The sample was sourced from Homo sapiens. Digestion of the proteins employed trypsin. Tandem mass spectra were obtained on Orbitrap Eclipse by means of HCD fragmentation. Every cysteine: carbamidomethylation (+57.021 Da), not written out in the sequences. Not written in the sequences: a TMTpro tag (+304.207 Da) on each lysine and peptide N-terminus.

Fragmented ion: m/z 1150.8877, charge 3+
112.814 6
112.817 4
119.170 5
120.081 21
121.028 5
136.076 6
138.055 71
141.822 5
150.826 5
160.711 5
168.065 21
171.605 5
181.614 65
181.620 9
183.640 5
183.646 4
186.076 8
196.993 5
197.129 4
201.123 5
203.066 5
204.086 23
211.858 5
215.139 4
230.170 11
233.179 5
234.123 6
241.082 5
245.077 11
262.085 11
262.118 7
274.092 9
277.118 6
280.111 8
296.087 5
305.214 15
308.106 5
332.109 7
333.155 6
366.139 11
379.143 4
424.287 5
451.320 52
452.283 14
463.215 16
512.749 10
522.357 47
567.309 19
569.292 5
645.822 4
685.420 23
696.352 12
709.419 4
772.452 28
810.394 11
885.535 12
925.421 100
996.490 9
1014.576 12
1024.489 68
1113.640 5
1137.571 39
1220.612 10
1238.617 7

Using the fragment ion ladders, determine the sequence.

Taking the precursor at m/z 1150.8877 with its charge of 3+, we get a neutral mass of 3449.641 Da.

y series from the C-terminal end, starting value H2O + H+ (19.018):
y1 451.320: +432.302 = K(+304.21)
y2 522.357: +71.037 = A
y3 685.420: +163.063 = Y
y4 772.452: +87.032 = S
y5 885.535: +113.083 = L/I
y6 1014.576: +129.041 = E
y7 1113.640: +99.064 = V
From: last y ion; to: whole peptide (MH+); difference: 2337.01 = a gap of unknown composition

The b-ion series, read from the N-terminus, with a start of 1.007 (one proton):
b1 452.283: +451.276 = F with the terminal +304.21
b2 567.309: +115.026 = D
b3 696.352: +129.043 = E
b4 810.394: +114.042 = N
b5 925.421: +115.027 = D
b6 1024.489: +99.068 = V
b7 1137.571: +113.082 = L/I
b8 1238.617: +101.046 = T

From b 1238.617, y 1113.640 and the neutral mass: 1099.40 = a gap of unknown composition

Partial sequence: FDENDVLT{1099.40}VELSYAK. Read L as L or I.

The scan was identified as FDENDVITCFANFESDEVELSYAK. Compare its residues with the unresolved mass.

1099.40 = C(cam)FANFESDE (calculated 1099.392)
Calculated mass 3449.647 Da; observed 3449.641 Da.

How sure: 0.99
Peak labels:
  120.081 imm. F
  136.076 imm. Y
  197.129 int IT-H2O
  201.123 int LS
  203.066 int SD
  215.139 int IT
  234.123 int NF-CO
  245.077 int DE
  262.085 int TC
  262.118 int NF
  277.118 int FE
  280.111 int CF-CO
  305.214 cleaved tag
  308.106 int CF
  332.109 int ESD
  333.155 int FAN
  379.143 int CFA
  424.287 a1
  451.320 y1
  452.283 b1
  522.357 y2
  567.309 b2
  685.420 y3
  696.352 b3
  772.452 y4
  810.394 b4
  885.535 y5
  925.421 b5
  996.490 a6
  1014.576 y6
  1024.489 b6
  1113.640 y7
  1137.571 b7
  1220.612 b8-H2O
  1238.617 b8